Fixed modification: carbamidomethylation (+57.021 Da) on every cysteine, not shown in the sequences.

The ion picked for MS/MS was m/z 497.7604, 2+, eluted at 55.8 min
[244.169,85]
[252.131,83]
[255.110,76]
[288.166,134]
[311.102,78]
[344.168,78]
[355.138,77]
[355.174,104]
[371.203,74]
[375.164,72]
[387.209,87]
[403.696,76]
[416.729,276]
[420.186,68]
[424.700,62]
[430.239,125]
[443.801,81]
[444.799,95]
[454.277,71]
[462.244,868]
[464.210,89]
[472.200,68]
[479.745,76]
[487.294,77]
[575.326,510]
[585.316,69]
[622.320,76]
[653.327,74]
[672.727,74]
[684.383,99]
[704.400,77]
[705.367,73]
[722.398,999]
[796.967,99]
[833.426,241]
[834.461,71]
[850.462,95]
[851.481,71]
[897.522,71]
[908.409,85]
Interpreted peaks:
  462.24 y3 +TWR
  575.33 y4 +L
  288.17 y4^2
  722.40 y5 +F
  850.46 y6 +Q
  420.19 b4
  344.17 y2-17
  704.40 y5-18
  705.37 y5-17
  833.43 y6-17
  416.73 y6-18^2
  255.11 b3-18
Candidates: {"GSQFLTWR": 0.99}
Modified residues: none | Error: +3.0 ppm | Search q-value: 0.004 | Precursor neutral mass: 993.506 Da | Cleavage: one end was not made by the enzyme | Order taken from the database: G1-S2, T6-R8

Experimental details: Derived from Flavobacterium johnsoniae. The protease used was trypsin. Instrument = timsTOF Pro.